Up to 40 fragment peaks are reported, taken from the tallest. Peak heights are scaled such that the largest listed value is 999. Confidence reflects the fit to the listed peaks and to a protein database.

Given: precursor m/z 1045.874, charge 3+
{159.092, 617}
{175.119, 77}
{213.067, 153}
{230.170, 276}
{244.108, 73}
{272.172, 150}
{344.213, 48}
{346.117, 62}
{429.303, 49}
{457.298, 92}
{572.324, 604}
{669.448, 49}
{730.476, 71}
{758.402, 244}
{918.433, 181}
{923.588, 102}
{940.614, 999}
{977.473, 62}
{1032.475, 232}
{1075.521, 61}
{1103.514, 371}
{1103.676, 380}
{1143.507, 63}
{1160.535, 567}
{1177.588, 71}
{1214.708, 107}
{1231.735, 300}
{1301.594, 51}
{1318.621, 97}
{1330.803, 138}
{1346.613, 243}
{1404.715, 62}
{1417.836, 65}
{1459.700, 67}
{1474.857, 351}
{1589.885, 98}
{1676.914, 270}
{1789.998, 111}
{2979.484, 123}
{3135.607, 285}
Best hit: [TMT6plex]-GGLDWC[Carbamidomethyl]NAGWLSDGSVQYPITK[TMT6plex]PR
Match probability: 99%
Calculated monoisotopic mass: 3134.6013 Da | Matched intensity: 93% | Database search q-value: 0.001 | Protein match: Hyaluronan and proteoglycan link protein 1 (HAPLN1, P10915) | Residues whose order the peaks leave open: G1-G2, P19-I20, T21-K22
Identified fragments: 175.119: y1, 272.172: y2, 730.476: y4, 940.614: y6, 1103.676: y7, 1231.735: y8, 1330.803: y9, 1417.836: y10, 1474.857: y11, 1589.885: y12, 1676.914: y13, 1789.998: y14, 344.213: b2, 457.298: b3, 572.324: b4, 758.402: b5, 918.433: b6, 1032.475: b7, 1103.514: b8, 1160.535: b9, 1346.613: b10, 1459.700: b11, 923.588: y6-17, 1214.708: y8-17, 1143.507: b9-17, 429.303: a3, 1075.521: a8, 1318.621: a10, 3135.607: prec, 244.108: internal-GW, 346.117: internal-C[Carbamidomethyl]NA, 669.448: internal-PITK[TMT6plex], 159.092: imm. W, 230.170: tag ion

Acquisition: Material from Homo sapiens was analysed. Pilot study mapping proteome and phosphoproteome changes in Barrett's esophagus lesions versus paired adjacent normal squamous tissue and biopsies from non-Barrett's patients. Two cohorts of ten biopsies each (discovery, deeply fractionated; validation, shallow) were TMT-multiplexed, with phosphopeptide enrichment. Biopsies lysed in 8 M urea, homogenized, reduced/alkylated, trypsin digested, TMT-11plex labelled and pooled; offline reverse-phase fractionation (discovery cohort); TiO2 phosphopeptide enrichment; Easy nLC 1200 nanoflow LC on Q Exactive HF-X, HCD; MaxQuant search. Experimental condition: material: esophageal biopsy; multiplexed: Barrett's esophagus, paired adjacent normal and non-Barrett's control biopsies. Cleavage enzyme: trypsin. Instrument of acquisition: Q Exactive HF-X. Where isotope peaks gave a fragment's charge, it was converted to its singly charged m/z.